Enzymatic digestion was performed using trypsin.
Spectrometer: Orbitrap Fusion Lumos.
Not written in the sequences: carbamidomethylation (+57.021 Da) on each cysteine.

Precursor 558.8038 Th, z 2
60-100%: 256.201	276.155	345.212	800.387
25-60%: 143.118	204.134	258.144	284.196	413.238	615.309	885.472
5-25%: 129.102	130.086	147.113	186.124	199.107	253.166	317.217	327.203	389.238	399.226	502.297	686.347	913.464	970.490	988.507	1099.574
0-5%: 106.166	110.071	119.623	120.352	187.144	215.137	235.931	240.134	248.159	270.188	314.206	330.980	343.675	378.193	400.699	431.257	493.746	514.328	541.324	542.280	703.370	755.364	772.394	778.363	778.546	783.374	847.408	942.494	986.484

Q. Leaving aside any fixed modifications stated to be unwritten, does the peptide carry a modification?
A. None.

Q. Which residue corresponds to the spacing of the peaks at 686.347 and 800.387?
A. The interval measures 114.040 and matches asparagine (N), residue mass 114.043.

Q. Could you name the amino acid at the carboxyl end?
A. K, lysine.

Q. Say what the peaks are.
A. y1 at 147.11, y2 at 204.13, y3 at 317.22, y4 at 431.26, y5 at 502.30, y8 at 847.41, b2 at 270.19, b5 at 615.31, b6 at 686.35, b6^2+ at 343.68, b7 at 800.39, b7^2+ at 400.70, b8 at 913.46, b9 at 970.49, y1-H2O at 129.10, y1-NH3 at 130.09, y2-H2O at 186.12, y9-NH3 at 986.48, y9-NH3^2+ at 493.75, b2-NH3 at 253.17, b7-NH3 at 783.37, a7 at 772.39, a8 at 885.47, a9 at 942.49

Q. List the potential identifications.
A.
#1 LRETDANLGK | 0.99